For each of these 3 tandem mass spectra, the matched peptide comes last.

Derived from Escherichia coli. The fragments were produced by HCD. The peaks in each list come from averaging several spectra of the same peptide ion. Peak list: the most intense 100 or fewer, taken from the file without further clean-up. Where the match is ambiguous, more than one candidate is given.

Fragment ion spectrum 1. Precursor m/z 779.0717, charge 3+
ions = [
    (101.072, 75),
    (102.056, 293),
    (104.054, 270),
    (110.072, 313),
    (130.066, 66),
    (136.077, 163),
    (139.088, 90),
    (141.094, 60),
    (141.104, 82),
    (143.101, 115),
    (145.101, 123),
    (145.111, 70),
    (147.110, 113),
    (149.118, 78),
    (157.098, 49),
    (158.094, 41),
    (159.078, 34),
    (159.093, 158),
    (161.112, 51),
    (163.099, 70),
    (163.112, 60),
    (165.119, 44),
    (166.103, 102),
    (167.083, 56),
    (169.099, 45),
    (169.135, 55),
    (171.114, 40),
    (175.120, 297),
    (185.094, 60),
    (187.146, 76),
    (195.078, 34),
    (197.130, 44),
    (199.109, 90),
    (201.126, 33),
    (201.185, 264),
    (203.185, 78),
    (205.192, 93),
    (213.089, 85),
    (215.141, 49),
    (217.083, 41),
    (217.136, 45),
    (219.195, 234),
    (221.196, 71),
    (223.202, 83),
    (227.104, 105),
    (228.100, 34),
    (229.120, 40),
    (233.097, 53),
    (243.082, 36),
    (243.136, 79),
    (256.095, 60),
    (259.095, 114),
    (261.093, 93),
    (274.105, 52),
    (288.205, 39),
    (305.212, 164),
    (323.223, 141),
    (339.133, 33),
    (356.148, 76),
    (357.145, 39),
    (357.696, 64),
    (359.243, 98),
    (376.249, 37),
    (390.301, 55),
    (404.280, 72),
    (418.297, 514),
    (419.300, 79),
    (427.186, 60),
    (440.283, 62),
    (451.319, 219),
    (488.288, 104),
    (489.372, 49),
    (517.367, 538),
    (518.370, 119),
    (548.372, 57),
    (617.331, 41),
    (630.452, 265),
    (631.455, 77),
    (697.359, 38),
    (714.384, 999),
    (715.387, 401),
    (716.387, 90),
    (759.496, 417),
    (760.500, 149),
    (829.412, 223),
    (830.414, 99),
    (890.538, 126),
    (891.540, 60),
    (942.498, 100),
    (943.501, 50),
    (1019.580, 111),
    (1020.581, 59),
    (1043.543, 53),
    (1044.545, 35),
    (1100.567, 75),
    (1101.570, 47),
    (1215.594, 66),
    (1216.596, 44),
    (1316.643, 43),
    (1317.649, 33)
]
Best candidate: (+304.21)-LVIEMETN(+0.98)GTIDPEEAIR
Match confidence: 99%
Fragment assignments: immonium E = 102.056, immonium M = 104.054, y1-NH3 = 158.094, internal GT = 159.078, y1 = 175.120, internal DP-CO = 185.094, internal TI-CO = 187.146, internal TI-H2O = 197.130, internal PE-CO = 199.109, internal ID-CO = 201.126, internal DP = 213.089, internal TI = 215.141, internal TN(+0.98) = 217.083, internal PE = 227.104, internal ID = 229.120, internal EM-CO = 233.097, internal EM-H2O = 243.082, internal IE = 243.136, internal TN(+0.98)G-H2O = 256.095, internal EE = 259.095, internal EM = 261.093, internal TN(+0.98)G = 274.105, y2 = 288.205, intact tag = 305.212, internal PEE = 356.148, y6++ = 357.696, y3 = 359.243, a1 = 390.301, b1 = 418.297, b1 13C = 419.300, internal PEEA = 427.186, y4 = 488.288, a2 = 489.372, b2 = 517.367, b2 13C = 518.370, y5 = 617.331, b3 = 630.452, b3 13C = 631.455, y6-NH3 = 697.359, y6 = 714.384, y6 13C = 715.387, y6 13C2 = 716.387, b4 = 759.496, b4 13C = 760.500, y7 = 829.412, y7 13C = 830.414, b5 = 890.538, b5 13C = 891.540, y8 = 942.498, y8 13C = 943.501, b6 = 1019.580, b6 13C = 1020.581, y9 = 1043.543, y9 13C = 1044.545, y10 = 1100.567, y10 13C = 1101.570, y11 = 1215.594, y11 13C = 1216.596, y12 = 1316.643, y12 13C = 1317.649

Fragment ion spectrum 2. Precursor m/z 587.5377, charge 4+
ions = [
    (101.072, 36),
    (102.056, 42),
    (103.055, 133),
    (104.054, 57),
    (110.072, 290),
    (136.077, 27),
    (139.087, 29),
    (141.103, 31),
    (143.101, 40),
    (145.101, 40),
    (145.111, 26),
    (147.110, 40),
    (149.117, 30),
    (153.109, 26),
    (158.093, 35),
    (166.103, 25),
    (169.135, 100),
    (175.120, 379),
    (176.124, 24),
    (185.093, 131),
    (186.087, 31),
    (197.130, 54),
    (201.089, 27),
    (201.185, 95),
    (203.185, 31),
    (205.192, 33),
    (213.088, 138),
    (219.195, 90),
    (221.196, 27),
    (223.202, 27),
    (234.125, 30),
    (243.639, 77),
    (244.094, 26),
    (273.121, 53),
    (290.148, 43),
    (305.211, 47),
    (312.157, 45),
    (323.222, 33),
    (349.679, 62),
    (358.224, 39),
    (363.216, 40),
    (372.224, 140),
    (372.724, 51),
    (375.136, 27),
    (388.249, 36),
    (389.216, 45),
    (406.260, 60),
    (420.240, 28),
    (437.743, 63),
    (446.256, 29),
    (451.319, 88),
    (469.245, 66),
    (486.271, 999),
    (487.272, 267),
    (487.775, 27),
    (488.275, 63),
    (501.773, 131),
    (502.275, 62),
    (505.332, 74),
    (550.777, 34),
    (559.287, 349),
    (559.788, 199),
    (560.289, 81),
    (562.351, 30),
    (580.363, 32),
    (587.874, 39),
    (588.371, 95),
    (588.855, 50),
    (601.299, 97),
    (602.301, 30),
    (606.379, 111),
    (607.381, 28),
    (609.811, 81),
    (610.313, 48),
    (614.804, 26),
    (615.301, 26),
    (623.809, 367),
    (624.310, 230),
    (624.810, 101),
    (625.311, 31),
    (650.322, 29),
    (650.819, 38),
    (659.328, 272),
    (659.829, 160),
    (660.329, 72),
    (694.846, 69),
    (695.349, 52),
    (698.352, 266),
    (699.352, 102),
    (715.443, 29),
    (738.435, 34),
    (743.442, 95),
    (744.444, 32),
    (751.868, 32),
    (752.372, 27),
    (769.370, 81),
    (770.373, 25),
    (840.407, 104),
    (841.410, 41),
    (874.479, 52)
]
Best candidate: (+304.21)-TVTHMQDEAANFPDPVDR
Match confidence: 99%
Fragment assignments: immonium Q = 101.072, immonium E = 102.056, immonium M = 104.054, immonium H = 110.072, y1-NH3 = 158.093, internal PV-CO = 169.135, y1 = 175.120, y1 13C = 176.124, internal PD-CO = 185.093, internal AN = 186.087, internal PV = 197.130, internal EA = 201.089, internal PD = 213.088, y4++ = 243.639, internal QD = 244.094, y2-NH3 = 273.121, y2 = 290.148, intact tag = 305.211, internal DPV = 312.157, y6++ = 349.679, b4-H2O++ = 363.216, b4++ = 372.224, b4++ 13C = 372.724, internal MQD = 375.136, y3 = 389.216, b1 = 406.260, b5++ = 437.743, y4-NH3 = 469.245, y4 = 486.271, y4 13C = 487.272, y4 13C2 = 488.275, b6++ = 501.773, b6++ 13C = 502.275, b2 = 505.332, b7-NH3++ = 550.777, b7++ = 559.287, b7++ 13C = 559.788, b7++ 13C2 = 560.289, y5 = 601.299, y5 13C = 602.301, b3 = 606.379, b3 13C = 607.381, b8-H2O++ = 614.804, b8-H2O++ 13C = 615.301, b8++ = 623.809, b8++ 13C = 624.310, b8++ 13C2 = 624.810, b8++ 13C3 = 625.311, b9-H2O++ = 650.322, b9-NH3++ = 650.819, b9++ = 659.328, b9++ 13C = 659.829, b9++ 13C2 = 660.329, b10++ = 694.846, b10++ 13C = 695.349, y6 = 698.352, y6 13C = 699.352, a4 = 715.443, b4 = 743.442, b4 13C = 744.444, b11++ = 751.868, b11++ 13C = 752.372, b5 = 874.479

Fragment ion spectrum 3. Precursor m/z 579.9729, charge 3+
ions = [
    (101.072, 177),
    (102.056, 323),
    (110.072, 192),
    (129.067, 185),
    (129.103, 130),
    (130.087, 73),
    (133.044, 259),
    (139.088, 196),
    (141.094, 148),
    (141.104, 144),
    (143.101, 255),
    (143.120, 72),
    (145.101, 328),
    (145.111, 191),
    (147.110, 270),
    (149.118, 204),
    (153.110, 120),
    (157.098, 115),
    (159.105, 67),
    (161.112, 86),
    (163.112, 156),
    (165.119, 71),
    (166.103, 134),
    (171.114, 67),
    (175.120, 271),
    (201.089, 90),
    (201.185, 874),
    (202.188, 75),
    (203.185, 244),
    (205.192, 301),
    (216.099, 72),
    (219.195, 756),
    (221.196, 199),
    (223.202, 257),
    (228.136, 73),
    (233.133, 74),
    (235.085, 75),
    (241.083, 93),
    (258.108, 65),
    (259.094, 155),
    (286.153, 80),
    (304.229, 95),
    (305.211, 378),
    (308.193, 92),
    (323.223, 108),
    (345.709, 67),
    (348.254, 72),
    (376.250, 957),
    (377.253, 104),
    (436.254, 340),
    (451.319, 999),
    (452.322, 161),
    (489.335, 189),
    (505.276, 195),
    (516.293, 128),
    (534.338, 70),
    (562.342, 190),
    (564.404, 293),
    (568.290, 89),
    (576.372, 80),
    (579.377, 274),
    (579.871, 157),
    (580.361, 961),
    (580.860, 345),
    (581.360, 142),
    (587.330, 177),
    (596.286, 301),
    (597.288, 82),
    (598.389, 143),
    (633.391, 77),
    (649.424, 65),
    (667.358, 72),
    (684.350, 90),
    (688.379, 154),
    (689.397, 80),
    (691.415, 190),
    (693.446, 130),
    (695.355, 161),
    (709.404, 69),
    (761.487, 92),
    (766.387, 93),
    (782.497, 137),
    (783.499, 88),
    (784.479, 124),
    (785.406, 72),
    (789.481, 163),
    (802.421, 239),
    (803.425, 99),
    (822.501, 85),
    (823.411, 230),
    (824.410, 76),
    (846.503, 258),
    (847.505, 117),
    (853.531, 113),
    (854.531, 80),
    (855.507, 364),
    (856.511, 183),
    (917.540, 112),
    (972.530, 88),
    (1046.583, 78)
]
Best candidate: (+304.21)-MC(+57.02)VAGLNTANVQR
Match confidence: 99%
Fragment assignments: immonium Q = 101.072, immonium C(cam) = 133.044, y1 = 175.120, y2-NH3 = 286.153, intact tag = 305.211, b1 = 436.254, y4 = 516.293, a2 = 568.290, y5 = 587.330, b2 = 596.286, b2 13C = 597.288, a3 = 667.358, y6 = 688.379, b3 = 695.355, b4 = 766.387, y7-NH3 = 785.406, y7 = 802.421, y7 13C = 803.425, b5 = 823.411, b5 13C = 824.410, y9 = 972.530